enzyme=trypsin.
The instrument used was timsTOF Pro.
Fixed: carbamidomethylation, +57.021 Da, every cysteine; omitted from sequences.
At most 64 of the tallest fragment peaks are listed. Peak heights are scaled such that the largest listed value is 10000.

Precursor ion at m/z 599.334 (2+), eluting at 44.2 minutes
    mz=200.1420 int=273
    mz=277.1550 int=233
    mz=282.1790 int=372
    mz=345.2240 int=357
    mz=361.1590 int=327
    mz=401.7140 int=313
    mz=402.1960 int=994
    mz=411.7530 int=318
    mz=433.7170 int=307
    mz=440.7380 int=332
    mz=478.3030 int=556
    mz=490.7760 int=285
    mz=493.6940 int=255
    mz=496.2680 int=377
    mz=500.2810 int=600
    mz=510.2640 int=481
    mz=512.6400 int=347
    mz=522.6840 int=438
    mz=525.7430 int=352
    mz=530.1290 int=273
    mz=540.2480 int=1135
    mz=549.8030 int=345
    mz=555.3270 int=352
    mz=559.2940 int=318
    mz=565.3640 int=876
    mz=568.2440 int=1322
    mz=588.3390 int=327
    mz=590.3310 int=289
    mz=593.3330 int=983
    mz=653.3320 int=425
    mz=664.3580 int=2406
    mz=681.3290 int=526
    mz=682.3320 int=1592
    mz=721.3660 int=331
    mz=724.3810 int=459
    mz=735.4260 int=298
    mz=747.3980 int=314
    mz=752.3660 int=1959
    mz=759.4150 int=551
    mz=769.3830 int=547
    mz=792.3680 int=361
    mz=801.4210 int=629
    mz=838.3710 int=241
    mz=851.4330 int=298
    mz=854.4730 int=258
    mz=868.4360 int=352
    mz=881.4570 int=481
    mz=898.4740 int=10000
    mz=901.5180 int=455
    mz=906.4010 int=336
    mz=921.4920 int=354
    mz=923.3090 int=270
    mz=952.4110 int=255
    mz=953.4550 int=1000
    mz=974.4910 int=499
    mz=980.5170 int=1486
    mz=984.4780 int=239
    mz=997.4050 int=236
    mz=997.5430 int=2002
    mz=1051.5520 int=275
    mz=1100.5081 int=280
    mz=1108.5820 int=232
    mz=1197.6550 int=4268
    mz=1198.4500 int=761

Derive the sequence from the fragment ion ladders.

The precursor at m/z 599.334 with charge 2+ has a neutral mass of 1196.653 Da.

The y ions, taken from the C-terminus, build up from water plus a proton (19.018):
y(n) 478.3030: +459.2852 = a stretch of undetermined residues
y(n) 593.3330: +115.0300 = D
y(n) 664.3580: +71.0250 = A
y(n) 801.4210: +137.0630 = H
y(n) 898.4740: +97.0530 = P
y(n) 997.5430: +99.0690 = V
MH+ exceeds the last y ion by 200.12, corresponding to tentatively L/I + S, or T + V, order unknown

b series, read from the N-terminus, beginning at a proton (1.007):
b(n) 980.5170: +979.5097 = a stretch of undetermined residues
b(n) 1051.5520: +71.0350 = A
The last b ion falls 128.10 short of MH+ minus water, which corresponds to K

Between the cleavages of b 980.5170 and y 478.3030, by the precursor mass: 260.15 = tentatively F + L/I, order unknown

That gives [gap 200.12]VPHAD[gap 260.15]AK; these steps do not settle the rest.

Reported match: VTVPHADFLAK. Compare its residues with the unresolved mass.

200.12: VT, 200.116 by calculation
260.15: FL, 260.152 by calculation
Calculated mass 1196.655 Da; observed 1196.653 Da.

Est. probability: 99%
Interpreted peaks: 282.18 (b3-H2O); 440.74 (y8-H2O 2+); 478.30 (y4); 549.80 (y10 2+); 590.33 (precursor-H2O 2+); 593.33 (y5); 664.36 (y6); 681.33 (int PHADFL); 801.42 (y7); 881.46 (y8-NH3); 898.47 (y8); 980.52 (b9); 997.54 (y9); 1051.55 (b10); 1197.66 (precursor)